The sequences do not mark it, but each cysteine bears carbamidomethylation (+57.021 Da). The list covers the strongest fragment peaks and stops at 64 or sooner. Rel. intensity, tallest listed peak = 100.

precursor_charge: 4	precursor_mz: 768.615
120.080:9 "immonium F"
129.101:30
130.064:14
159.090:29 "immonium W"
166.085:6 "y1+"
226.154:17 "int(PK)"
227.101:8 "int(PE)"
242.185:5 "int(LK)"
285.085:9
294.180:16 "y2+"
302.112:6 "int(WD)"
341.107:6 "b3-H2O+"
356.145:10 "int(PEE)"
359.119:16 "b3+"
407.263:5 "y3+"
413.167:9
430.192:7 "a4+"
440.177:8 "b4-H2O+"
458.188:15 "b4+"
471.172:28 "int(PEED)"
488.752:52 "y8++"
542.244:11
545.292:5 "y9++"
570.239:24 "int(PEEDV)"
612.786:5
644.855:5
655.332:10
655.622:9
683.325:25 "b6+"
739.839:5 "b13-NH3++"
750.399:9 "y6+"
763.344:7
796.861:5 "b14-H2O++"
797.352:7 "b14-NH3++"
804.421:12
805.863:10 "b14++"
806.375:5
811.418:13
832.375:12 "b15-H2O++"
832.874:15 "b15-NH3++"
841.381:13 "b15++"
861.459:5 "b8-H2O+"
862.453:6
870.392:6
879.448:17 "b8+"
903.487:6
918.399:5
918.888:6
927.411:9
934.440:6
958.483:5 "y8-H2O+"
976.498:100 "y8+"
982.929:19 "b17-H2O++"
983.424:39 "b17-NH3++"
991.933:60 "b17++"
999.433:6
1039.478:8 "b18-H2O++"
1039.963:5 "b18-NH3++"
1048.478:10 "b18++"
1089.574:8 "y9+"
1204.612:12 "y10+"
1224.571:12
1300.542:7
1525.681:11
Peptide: QDDVPKPVKEEDDDAWDLPEEDVLKF (0.99)
Chemical formula: C136H203N31O50
Calculated monoisotopic mass: 3070.4295 Da
Cleavages seen: 13 of 25
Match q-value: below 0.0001
From protein: Uncharacterized protein (KIW84_035357, A0A9D5B5W8)
Position in protein: 170-195
Taxon: Pisum sativum

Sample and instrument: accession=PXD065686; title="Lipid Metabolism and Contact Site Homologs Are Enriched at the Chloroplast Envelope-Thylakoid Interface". Derived from Lathyrus oleraceus. Sample conditions: material: chloroplast membrane fraction; extract: sucrose gradient membrane fraction, in-gel tryptic digest. Proteins were proteolysed with trypsin. The instrument in this experiment was Orbitrap Eclipse.